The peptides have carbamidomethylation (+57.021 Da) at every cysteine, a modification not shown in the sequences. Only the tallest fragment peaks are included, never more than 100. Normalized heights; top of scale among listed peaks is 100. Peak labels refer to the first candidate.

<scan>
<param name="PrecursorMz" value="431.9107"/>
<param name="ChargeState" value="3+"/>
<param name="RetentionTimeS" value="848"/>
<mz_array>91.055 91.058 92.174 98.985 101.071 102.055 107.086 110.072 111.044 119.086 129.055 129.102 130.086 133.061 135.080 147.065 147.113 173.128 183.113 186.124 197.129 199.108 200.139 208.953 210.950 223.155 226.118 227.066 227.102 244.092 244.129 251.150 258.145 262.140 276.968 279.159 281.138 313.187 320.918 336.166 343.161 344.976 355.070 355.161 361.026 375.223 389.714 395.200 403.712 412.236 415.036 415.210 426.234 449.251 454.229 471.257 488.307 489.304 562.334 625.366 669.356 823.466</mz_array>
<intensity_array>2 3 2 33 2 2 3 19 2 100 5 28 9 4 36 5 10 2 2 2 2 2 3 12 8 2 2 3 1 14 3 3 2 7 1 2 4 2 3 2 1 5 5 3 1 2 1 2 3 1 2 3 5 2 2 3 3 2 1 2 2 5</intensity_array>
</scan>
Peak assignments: 147.113 = y1; 262.140 = y2; 375.223 = y3; 488.307 = y4; 625.366 = y5; 313.187 = y5^2; 823.466 = y7; 412.236 = y7^2; 244.129 = b2; 471.257 = b4; 669.356 = b6; 403.712 = b7^2; 129.102 = y1-18; 130.086 = y1-17; 226.118 = b2-18; 227.102 = b2-17; 355.161 = b3-17; 454.229 = b4-17; 395.200 = b7-17^2; 426.234 = parent-17^3; 336.166 = PTH internal; 343.161 = DQV internal; 449.251 = PTHI internal; 562.334 = PTHII internal; 101.071 = immonium Q; 110.072 = immonium H
Ranked matches: {"KDQVPTHIIDK": "99%"}
PTMs: none; Elemental formula: C57H96N16O18; Calculated mass: 1292.7089 Da; Error: +1.1 ppm; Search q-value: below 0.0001; Protein: Probable transcriptional regulatory protein VSAL_II0141 (VSAL_II0141, B6EQC3); Residues: 56-66; Protein's organism: Aliivibrio salmonicida; Residues the ladder does not order: K1-D2, Q3-V4, P5-T6

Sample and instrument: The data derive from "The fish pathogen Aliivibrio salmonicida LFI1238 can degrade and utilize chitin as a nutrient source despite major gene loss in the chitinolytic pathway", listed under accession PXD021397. Organism of origin: Aliivibrio salmonicida LFI1238. Experimental condition: strain: LFI1238; medium: minimal medium with 1% beta-chitin as sole carbon source; time: mid-exponential phase. The digestion used trypsin. Run on Q Exactive, fragmented with HCD.